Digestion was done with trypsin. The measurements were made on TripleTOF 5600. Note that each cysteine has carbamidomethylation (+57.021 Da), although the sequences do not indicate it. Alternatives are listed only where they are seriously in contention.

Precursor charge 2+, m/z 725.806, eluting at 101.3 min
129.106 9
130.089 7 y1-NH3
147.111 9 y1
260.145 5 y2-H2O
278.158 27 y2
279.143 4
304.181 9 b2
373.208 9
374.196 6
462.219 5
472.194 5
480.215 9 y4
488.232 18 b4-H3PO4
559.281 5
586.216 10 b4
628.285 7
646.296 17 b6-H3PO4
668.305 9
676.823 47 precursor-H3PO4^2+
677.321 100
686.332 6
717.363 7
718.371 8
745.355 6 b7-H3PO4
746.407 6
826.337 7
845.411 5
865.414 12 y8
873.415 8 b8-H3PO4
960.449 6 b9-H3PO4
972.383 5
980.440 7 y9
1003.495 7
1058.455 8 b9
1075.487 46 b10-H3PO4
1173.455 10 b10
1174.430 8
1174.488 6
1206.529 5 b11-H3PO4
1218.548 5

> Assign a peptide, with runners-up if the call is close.
RFS[+79.9663]DASVQSDMK
Probability correct: 0.99
Next best: none in contention

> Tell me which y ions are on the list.
y1, y2, y4, y8 and y9.